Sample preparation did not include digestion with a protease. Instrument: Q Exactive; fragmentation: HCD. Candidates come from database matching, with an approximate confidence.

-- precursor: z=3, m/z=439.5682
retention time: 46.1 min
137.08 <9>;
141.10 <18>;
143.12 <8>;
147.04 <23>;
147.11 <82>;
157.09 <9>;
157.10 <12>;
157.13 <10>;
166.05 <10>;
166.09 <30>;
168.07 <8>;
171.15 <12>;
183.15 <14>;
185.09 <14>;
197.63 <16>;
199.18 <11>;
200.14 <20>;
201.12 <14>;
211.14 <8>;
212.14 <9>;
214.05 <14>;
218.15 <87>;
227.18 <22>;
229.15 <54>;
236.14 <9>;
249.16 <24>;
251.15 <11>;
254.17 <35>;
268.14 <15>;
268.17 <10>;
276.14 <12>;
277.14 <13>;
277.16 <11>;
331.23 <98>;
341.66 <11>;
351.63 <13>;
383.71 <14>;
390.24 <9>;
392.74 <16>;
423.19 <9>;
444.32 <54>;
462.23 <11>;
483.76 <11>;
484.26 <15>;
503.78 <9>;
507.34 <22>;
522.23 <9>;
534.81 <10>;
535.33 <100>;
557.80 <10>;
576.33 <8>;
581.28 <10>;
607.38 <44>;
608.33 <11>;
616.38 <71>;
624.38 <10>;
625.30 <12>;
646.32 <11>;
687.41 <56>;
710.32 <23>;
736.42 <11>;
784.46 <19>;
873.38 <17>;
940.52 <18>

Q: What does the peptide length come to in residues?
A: 11 amino acid residues.

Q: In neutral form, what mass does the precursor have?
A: The expression (m/z − 1.00728) × 3 evaluates to 1315.683 Da.

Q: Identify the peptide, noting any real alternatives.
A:
#1 TM(ox)KGFEYILAK (0.99)

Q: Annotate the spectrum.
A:
147.11  y_1
185.09  b_2-CH4SO
200.14  y_2-H2O
201.12  y_2-NH3
218.15  y_2
331.23  y_3
390.24  YIL internal
444.32  y_4
462.23  KGFE internal
534.81  y_9^2+
576.33  y_10-CH4SO^2+
581.28  b_5
607.38  y_5
608.33  y_10^2+
646.32  b_6-CH4SO
710.32  b_6
736.42  y_6
873.38  b_7
940.52  y_8

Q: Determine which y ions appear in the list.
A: y1, y2, y3, y4, y5, y6, y8, y9 and y10.

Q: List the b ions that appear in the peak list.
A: b5, b6 and b7.

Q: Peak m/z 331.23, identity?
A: The signal at m/z 331.23 is annotated y_3: the last 3 residues (LAK), charge 1+.

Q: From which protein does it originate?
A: PRELI domain-containing protein 1, mitochondrial (PRELID1, Q9Y255), residues 158 to 168.